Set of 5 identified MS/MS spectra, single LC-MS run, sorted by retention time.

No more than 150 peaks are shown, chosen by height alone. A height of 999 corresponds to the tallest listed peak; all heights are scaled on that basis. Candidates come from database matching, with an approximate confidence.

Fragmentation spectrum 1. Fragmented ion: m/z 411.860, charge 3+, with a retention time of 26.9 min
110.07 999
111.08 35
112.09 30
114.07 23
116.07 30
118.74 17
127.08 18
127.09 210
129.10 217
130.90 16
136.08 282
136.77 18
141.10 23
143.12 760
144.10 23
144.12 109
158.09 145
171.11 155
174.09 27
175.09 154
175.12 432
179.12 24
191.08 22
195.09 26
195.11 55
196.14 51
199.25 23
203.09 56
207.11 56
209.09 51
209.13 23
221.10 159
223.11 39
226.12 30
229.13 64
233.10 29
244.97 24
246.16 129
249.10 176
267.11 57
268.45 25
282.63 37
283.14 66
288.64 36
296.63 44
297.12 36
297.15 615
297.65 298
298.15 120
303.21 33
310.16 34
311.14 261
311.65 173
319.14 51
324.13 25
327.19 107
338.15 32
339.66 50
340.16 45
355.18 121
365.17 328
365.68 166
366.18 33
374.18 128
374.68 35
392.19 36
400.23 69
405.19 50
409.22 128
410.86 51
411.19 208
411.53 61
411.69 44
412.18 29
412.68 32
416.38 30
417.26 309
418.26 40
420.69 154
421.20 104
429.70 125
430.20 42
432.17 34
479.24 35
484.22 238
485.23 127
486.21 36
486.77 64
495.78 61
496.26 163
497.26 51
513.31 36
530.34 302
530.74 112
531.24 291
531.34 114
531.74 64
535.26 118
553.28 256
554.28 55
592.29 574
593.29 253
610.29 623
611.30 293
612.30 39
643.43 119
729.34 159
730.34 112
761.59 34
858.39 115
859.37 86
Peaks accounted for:
110.07: imm H
111.08: imm H isotope
112.09: imm R-NH3
136.08: imm Y
158.09: y1-NH3
175.09: AM-CO internal
175.12: y1
195.09: HG internal
203.09: AM internal
229.13: y2-NH3
246.16: y2
249.10: EH-H2O internal
267.11: EH internal
365.17: y7-H2O²⁺
365.68: y7-H2O²⁺ isotope
366.18: y7-H2O²⁺ 2nd isotope
374.18: y7²⁺
374.68: y7²⁺ isotope
392.19: y3-NH3
409.22: y3
429.70: y8-H2O²⁺
430.20: y8-H2O²⁺ isotope
496.26: y4
497.26: y4 isotope
530.74: y10-H2O²⁺
535.26: y5-H2O
553.28: y5
554.28: y5 isotope
592.29: y6-H2O
593.29: y6-H2O isotope
610.29: y6
611.30: y6 isotope
612.30: y6 2nd isotope
729.34: y7-H2O
730.34: y7-H2O isotope
858.39: y8-H2O
859.37: y8-NH3
Likeliest peptide: [+42.0106]-LAMEHGGSYAR [firm]
Explained intensity: 48%

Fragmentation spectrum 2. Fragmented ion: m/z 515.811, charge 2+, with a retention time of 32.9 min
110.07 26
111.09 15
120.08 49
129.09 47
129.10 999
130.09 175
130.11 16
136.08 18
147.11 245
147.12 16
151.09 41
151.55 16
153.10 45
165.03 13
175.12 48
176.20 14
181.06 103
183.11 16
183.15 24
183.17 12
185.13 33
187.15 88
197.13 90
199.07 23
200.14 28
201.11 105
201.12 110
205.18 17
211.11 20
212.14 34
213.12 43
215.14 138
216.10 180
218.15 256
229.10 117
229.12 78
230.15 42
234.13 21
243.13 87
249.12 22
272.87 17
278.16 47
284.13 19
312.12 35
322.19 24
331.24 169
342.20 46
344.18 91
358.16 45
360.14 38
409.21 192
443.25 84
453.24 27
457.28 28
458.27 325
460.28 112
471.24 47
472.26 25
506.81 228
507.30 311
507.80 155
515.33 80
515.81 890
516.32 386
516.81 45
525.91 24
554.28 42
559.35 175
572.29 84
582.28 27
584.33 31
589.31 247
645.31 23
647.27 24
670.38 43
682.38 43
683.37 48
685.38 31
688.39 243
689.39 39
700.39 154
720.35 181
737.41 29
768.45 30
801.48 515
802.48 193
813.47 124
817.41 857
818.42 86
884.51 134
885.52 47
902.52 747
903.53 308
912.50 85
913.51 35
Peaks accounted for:
129.10: y1-H2O
130.09: y1-NH3
130.11: y1-H2O isotope
147.11: y1
185.13: IA internal
187.15: TL-CO internal
197.13: TL-H2O internal
200.14: y2-H2O
201.12: y2-NH3
211.11: EV-H2O internal
212.14: b2-H2O
213.12: b2-NH3
215.14: TL internal
218.15: y2
229.12: EV internal
230.15: b2
243.13: LE internal
331.24: y3
342.20: LEV internal
344.18: TLE internal
358.16: EVE internal
443.25: y4-NH3
460.28: y4
471.24: LEVE internal
506.81: parent-H2O²⁺
507.30: parent-NH3²⁺
507.80: parent-NH3²⁺ isotope
515.81: parent²⁺
516.32: parent²⁺ isotope
516.81: parent²⁺ 2nd isotope
559.35: y5
670.38: y6-H2O
682.38: b6-H2O
683.37: b6-NH3
688.39: y6
689.39: y6 isotope
700.39: b6
801.48: y7
802.48: y7 isotope
813.47: b7
884.51: b8
885.52: b8 isotope
902.52: y8
903.53: y8 isotope
Likeliest peptide: KTLEVEIAK [firm]
Explained intensity: 68%

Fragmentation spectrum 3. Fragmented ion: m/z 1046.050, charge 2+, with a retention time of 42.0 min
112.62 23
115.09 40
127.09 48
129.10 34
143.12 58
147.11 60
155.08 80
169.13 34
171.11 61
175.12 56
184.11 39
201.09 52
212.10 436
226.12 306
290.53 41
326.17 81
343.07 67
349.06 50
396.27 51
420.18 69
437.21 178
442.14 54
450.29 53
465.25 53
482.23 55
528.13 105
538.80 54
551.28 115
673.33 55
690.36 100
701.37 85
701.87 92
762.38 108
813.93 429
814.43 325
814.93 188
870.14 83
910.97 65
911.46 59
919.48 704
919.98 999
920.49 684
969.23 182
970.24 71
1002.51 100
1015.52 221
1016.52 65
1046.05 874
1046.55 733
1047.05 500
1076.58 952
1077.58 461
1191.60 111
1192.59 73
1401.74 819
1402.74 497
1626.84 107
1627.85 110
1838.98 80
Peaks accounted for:
127.09: a2
155.08: b2
175.12: y1
184.11: PN-CO internal
212.10: PN internal
226.12: PQ internal
326.17: PID internal
437.21: PNPQ internal
450.29: y3
465.25: b5
538.80: y9²⁺
551.28: PQPID internal
673.33: b7-NH3
690.36: b7
701.37: y12²⁺
701.87: y12²⁺ isotope
813.93: y14²⁺
814.43: y14²⁺ isotope
814.93: y14²⁺ 2nd isotope
910.97: y16-NH3²⁺
919.48: y16²⁺
919.98: y16²⁺ isotope
920.49: y16²⁺ 2nd isotope
1015.52: b10
1016.52: b10 isotope
1046.05: parent²⁺
1046.55: parent²⁺ isotope
1047.05: parent²⁺ 2nd isotope
1076.58: y9
1077.58: y9 isotope
1191.60: y10
1401.74: y12
1402.74: y12 isotope
1626.84: y14
1627.85: y14 isotope
Likeliest peptide: GPVPNPQPIDPASLEEFKR [good]
Explained intensity: 87%

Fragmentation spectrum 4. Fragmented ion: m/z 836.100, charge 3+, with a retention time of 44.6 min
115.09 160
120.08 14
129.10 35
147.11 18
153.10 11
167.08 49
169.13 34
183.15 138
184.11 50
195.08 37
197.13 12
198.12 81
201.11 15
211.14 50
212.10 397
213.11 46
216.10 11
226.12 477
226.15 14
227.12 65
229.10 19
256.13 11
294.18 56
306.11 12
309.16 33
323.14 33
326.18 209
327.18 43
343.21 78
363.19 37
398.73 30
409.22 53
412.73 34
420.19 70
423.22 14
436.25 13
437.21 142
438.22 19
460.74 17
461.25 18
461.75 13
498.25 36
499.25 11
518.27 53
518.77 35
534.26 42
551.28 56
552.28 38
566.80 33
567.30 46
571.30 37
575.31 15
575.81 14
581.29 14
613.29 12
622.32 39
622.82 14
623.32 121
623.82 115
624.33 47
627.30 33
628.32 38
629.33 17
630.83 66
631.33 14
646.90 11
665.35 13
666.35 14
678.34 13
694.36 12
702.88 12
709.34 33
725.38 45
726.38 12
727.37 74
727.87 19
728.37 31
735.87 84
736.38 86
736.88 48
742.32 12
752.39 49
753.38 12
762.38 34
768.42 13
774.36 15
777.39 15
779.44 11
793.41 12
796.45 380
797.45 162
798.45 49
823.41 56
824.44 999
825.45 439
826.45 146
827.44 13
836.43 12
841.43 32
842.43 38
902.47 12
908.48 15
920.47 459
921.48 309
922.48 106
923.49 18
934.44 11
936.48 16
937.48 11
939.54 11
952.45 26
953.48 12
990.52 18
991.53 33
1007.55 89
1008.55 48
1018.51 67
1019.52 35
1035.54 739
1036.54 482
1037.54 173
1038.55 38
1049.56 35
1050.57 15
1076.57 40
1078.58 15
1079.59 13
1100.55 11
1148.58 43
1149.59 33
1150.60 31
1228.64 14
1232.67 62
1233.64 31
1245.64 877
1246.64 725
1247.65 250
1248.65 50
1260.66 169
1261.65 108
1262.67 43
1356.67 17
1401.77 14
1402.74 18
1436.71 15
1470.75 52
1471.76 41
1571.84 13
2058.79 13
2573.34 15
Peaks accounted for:
120.08: imm F
129.10: y1-H2O
147.11: y1
169.13: PV-CO internal
183.15: PI-CO internal
184.11: PN-CO internal
197.13: PV internal
198.12: PQ-CO internal
201.11: PM-CO internal
211.14: PI internal
212.10: PN internal
213.11: PN internal isotope
226.12: PQ internal
227.12: PQ internal isotope
229.10: PM internal
256.13: PAS internal
294.18: y2
309.16: PNP internal
326.18: b3-NH3
327.18: b3-NH3 isotope
343.21: b3
363.19: b7²⁺
412.73: b8²⁺
423.22: y3
436.25: PQPI internal
437.21: PNPQ internal
438.22: PNPQ internal isotope
460.74: y8²⁺
461.25: b9²⁺
461.75: b9²⁺ isotope
518.27: b10²⁺
518.77: b10²⁺ isotope
534.26: y4-H2O
551.28: PQPID internal
566.80: b11²⁺
567.30: b11²⁺ isotope
571.30: b5
581.29: PIDPAS internal
622.32: b12-NH3²⁺
622.82: b12-NH3²⁺ isotope
623.32: y11²⁺
623.82: y11²⁺ isotope
628.32: b6
629.33: b6 isotope
630.83: b12²⁺
631.33: b12²⁺ isotope
665.35: y5
678.34: y12-H2O²⁺
725.38: b7
726.38: b7 isotope
727.37: y13-NH3²⁺
727.87: y13-NH3²⁺ isotope
728.37: y13-NH3²⁺ 2nd isotope
735.87: y13²⁺
736.38: y13²⁺ isotope
736.88: y13²⁺ 2nd isotope
752.39: y6
753.38: y6 isotope
793.41: b15²⁺
796.45: a8
797.45: a8 isotope
798.45: a8 2nd isotope
823.41: y7
824.44: b8
825.45: b8 isotope
826.45: b8 2nd isotope
841.43: y15²⁺
902.47: y8-H2O
920.47: y8
921.48: y8 isotope
922.48: y8 2nd isotope
923.49: y8 3rd isotope
1007.55: a10
1008.55: a10 isotope
1018.51: b10-NH3
1019.52: b10-NH3 isotope
1035.54: b10
1036.54: b10 isotope
1037.54: b10 2nd isotope
1148.58: y10
1149.59: y10 isotope
1150.60: y10 2nd isotope
1245.64: y11
1246.64: y11 isotope
1247.65: y11 2nd isotope
1248.65: y11 3rd isotope
1260.66: b12
1261.65: b12 isotope
1356.67: y12-NH3
1470.75: y13
Likeliest peptide: VSRPMGPVPNPQPIDPASLEEFK via the M+1 peak [good]
Explained intensity: 87%

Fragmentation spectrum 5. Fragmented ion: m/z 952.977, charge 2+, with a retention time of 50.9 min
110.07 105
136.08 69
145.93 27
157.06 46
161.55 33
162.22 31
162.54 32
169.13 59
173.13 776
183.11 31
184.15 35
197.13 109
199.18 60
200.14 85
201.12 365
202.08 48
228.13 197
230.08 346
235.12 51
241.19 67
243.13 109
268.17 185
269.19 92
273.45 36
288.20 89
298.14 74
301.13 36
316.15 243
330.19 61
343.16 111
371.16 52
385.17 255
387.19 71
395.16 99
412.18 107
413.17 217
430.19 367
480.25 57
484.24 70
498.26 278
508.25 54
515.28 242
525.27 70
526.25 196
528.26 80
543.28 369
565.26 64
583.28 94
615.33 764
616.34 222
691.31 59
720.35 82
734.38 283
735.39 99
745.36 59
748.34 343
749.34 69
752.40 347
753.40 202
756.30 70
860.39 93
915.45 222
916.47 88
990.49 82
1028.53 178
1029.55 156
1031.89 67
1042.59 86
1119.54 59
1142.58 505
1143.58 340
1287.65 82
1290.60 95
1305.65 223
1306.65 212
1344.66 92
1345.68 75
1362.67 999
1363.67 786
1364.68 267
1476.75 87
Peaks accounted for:
110.07: imm H
136.08: imm Y
173.13: a2
183.11: b2-H2O
200.14: NL-CO internal
201.12: b2
202.08: DN-CO internal
228.13: NL internal
230.08: DN internal
235.12: HP internal
243.13: y2-H2O
268.17: PLG internal
298.14: b3-H2O
301.13: YH internal
316.15: b3
343.16: LDN internal
387.19: y4-H2O
412.18: b4-H2O
413.17: b4-NH3
430.19: b4
484.24: PLGSE internal
515.28: a5
525.27: b5-H2O
526.25: b5-NH3
528.26: NLYH internal
543.28: b5
583.28: b6-NH3
615.33: y6
616.34: y6 isotope
734.38: y7-H2O
735.39: y7-H2O isotope
745.36: b7-H2O
752.40: y7
753.40: y7 isotope
860.39: b8-NH3
915.45: y8
990.49: b9
1028.53: y9
1142.58: y10
1143.58: y10 isotope
1287.65: y11-H2O
1290.60: b11
1305.65: y11
1306.65: y11 isotope
1344.66: y12-H2O
1362.67: y12
1363.67: y12 isotope
1364.68: y12 2nd isotope
Likeliest peptide: SLDNLGYNLYHPLGSEL [firm]
Explained intensity: 79%

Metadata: The biological source of the sample is Homo sapiens. Fragmented using HCD.